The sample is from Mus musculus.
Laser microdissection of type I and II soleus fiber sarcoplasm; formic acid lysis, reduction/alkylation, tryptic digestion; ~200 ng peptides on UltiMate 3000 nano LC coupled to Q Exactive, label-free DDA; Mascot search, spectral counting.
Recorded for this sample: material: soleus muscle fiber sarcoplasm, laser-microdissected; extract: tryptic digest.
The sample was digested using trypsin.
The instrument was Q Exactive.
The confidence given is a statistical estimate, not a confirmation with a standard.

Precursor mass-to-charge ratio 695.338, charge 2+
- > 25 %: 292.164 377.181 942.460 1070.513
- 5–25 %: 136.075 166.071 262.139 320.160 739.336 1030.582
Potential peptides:
1. K[Formyl]YGASFGEFIDK	35%
2. something else	65%
Assigned peaks:
- 136.075: imm. Y
- 262.139: y2
- 292.164: a2
- 320.160: b2
- 377.181: b3
- 739.336: b7
- 942.460: y8
- 1070.513: y10